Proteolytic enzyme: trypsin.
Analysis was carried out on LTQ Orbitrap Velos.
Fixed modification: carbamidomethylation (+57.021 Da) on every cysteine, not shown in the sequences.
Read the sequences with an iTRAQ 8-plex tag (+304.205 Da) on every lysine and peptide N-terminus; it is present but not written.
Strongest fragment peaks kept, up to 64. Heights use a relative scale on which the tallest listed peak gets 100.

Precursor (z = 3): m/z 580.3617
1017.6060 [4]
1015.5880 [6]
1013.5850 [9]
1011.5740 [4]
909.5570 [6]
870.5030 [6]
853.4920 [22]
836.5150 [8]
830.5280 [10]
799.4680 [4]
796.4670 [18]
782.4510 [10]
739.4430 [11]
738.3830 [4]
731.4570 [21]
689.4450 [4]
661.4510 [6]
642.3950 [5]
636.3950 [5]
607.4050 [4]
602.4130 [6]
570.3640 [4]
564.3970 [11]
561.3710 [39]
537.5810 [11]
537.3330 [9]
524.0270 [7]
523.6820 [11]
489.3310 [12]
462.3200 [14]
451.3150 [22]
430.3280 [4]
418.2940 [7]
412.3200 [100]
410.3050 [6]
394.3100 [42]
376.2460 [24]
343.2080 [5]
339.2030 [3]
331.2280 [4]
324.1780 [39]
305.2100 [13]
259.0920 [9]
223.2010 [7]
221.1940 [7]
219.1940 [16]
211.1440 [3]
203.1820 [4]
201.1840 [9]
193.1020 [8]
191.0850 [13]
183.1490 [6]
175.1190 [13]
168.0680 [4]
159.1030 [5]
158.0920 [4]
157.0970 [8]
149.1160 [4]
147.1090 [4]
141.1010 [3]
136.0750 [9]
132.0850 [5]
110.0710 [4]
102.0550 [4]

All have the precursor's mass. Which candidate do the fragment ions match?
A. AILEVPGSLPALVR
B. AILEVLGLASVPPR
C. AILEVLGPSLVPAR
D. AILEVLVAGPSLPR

Candidate C.

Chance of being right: 99%
Annotated peaks: 102.0550 (imm(E)); 158.0920 (y1-NH3); 175.1190 (y1); 305.2100 (intact tag); 343.2080 (y3); 376.2460 (b1); 489.3310 (b2); 602.4130 (b3); 642.3950 (y6); 731.4570 (b4); 739.4430 (y7); 796.4670 (y8); 830.5280 (b5); 909.5570 (y9)